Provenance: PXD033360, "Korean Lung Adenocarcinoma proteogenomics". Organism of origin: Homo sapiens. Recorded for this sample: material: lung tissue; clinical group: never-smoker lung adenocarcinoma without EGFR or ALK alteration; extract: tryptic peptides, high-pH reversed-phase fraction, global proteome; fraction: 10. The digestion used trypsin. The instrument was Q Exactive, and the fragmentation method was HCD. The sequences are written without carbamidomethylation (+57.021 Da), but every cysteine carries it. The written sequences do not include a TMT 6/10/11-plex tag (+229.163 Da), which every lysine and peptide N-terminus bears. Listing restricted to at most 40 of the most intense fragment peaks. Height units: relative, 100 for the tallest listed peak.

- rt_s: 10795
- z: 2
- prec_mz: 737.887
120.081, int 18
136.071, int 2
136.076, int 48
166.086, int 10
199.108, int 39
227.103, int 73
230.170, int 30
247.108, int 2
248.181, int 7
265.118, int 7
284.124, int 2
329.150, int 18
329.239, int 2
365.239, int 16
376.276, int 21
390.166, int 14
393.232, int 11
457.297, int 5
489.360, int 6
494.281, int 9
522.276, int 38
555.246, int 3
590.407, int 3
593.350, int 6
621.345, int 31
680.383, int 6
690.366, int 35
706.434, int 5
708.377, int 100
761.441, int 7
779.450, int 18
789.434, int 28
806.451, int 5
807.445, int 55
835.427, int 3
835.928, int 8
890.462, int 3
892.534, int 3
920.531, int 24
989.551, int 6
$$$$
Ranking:
  YEVSVIPEYF (99%)
Modified residues: only the fixed ones; Chemical formula: C69[13C]4H104N11[15N]O20; Explained intensity: 87%; Bonds covered: 8 of 9; Protein match: Collagen alpha-1(XII) chain (COL12A1, Q99715); Neutral mass: 1473.759 Da; Cleavage: one end was not made by the enzyme
Fragment annotation: 708.377: b4, 227.103: internal PE, 807.445: b5, 136.076: Imm-Y, 199.108: internal PE-CO, 522.276: b2, 690.366: b4-H2O, 621.345: b3, 230.170: whole tag, 789.434: b5-H2O, 920.531: b6, 779.450: a5, 329.150: y2, 120.081: Imm-F, 365.239: a1, 390.166: internal PEY, 393.232: b1, 166.086: y1, 494.281: a2, 593.350: a3, 680.383: a4, 892.534: a6, 555.246: y4